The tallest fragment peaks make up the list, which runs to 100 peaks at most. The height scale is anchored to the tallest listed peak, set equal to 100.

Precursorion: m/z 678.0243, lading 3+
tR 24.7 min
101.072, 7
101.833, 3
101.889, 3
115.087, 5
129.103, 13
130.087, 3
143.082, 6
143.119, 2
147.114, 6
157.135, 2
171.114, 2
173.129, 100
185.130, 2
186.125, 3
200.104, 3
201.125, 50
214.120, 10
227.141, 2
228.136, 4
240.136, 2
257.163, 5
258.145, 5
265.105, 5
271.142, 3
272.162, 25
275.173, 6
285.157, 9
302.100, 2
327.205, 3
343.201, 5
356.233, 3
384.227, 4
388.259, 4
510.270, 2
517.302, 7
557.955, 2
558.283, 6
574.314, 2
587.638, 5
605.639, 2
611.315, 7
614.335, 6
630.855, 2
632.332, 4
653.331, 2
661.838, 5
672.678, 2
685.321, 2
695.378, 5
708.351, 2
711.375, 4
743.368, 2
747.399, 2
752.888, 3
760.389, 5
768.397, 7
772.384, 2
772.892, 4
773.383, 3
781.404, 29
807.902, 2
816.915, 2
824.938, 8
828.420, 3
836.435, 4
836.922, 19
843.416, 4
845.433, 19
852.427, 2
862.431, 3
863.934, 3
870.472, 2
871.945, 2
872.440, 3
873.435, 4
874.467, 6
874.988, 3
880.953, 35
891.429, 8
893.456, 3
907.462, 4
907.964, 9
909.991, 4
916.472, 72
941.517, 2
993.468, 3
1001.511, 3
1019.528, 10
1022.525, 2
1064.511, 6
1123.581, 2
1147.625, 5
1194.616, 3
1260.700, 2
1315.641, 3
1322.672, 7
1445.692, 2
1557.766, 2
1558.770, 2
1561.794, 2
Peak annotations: y1+ +K at 147.11; y2+ +Q at 275.17; y3+ +L at 388.26; y4+ +E at 517.30; y5+ +D at 632.33; y6+ +Q at 760.39; y7+ +M at 891.43; y8+ +K at 1019.53; y8++ at 510.27; y9+ +K at 1147.63; y9++ at 574.31; y10+ +L at 1260.70; y10++ at 630.86; y11++ +E at 695.38; y12++ +D at 752.89; y13+ +G at 1561.79; y13++ at 781.40; y14++ +Q at 845.43; y15++ +A at 880.95; y15+++ at 587.64; y16++ +A at 916.47; y16+++ at 611.32; b2+ +SL at 201.13; b3+ +A at 272.16; b4+ +A at 343.20; y1-H2O+ at 129.10; y1-NH3+ at 130.09; y2-H2O+ at 257.16; y2-NH3+ at 258.15; y6-NH3+ at 743.37; y8-H2O+ at 1001.51; y13-NH3++ at 772.89; y14-H2O++ at 836.44; y14-NH3++ at 836.92; y15-H2O++ at 871.95; y15-NH3++ at 872.44; y16-H2O++ at 907.46; y16-NH3++ at 907.96; a2+ at 173.13; internal-AA-CO at 115.09; internal-AA at 143.08; internal-LA-CO at 157.14; internal-LA at 185.13; internal-AQ at 200.10; internal-AAQ at 271.14; internal-GDE at 302.10; internal-LAAQ at 384.23; Imm-Q at 101.07
Possible identities:
1. SLAAQGDELKKMQDELQK | 0.99
Modified residues: none; Elemental formula: C85H146N24O31S; Monoisotopic mass: 2031.0307 Da; Bonds covered: 16 of 17; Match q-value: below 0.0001; Precursor neutral mass: 2031.051 Da

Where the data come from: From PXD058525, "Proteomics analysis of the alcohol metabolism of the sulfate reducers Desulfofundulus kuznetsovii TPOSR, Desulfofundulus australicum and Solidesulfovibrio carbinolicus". The sample: material: cells; genotype: wild type; treatment: electron donor: ethanol; dose: 20 mM; medium: sulfate basal medium with cobalt and vitamin B12; time: mid-exponential phase. Protease: trypsin. Instrument = Orbitrap Exploris 480; fragmentation = HCD.